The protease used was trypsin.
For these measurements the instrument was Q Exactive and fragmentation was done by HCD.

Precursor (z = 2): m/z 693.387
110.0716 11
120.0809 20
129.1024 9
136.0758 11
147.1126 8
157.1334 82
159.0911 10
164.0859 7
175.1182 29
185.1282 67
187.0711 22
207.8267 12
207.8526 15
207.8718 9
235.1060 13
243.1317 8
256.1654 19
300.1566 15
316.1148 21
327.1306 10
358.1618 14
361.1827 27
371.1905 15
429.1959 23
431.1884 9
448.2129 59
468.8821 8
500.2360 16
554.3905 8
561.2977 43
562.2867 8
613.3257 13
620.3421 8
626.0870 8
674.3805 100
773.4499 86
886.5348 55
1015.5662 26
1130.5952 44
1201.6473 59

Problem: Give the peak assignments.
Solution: 175.1182 y1; 361.1827 y3; 448.2129 y4; 561.2977 y5; 674.3805 y6; 773.4499 y7; 886.5348 y8; 1015.5662 y9; 1130.5952 y10; 1201.6473 y11; 185.1282 b2; 256.1654 b3; 371.1905 b4; 500.2360 b5; 613.3257 b6; 431.1884 y4-17; 157.1334 a2; 187.0711 internal-AD; 243.1317 internal-EL; 300.1566 internal-LAD; 316.1148 internal-ADE; 358.1618 internal-DEL; 429.1959 internal-LADE

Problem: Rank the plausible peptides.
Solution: ALADELVLLSGER
Certainty: 0.99